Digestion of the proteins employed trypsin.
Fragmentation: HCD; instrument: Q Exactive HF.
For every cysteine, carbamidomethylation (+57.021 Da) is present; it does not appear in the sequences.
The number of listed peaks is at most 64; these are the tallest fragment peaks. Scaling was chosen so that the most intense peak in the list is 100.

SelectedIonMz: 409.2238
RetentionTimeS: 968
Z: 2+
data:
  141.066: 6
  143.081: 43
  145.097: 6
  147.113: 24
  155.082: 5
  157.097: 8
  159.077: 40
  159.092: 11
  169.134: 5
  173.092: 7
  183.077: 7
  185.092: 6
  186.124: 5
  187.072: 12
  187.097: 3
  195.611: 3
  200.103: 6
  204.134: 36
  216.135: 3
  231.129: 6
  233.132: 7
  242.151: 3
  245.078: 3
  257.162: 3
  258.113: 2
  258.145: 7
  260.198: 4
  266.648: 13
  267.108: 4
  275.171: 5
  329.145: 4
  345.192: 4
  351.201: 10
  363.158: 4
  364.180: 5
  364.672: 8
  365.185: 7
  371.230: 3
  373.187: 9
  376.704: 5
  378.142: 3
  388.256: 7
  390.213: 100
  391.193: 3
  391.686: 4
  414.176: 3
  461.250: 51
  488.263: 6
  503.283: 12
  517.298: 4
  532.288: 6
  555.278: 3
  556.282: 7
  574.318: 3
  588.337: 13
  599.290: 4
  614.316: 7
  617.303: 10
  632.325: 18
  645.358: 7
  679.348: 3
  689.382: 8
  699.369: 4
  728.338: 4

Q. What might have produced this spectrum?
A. ATGAEALGK
Match confidence: high

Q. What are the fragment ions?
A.
- 145.10: a2
- 147.11: y1
- 155.08: b2-H2O
- 173.09: b2
- 186.12: y2-H2O
- 204.13: y2
- 371.23: y4-NH3
- 388.26: y4
- 517.30: y5
- 588.34: y6
- 614.32: b7
- 645.36: y7

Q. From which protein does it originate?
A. Leucine-rich repeat-containing protein 45 (Lrrc45, Q8CIM1), residues 100 to 108.

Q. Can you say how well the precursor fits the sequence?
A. That is an error of -1.3 ppm, since the calculated m/z is 409.2243.

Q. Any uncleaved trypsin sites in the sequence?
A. Zero.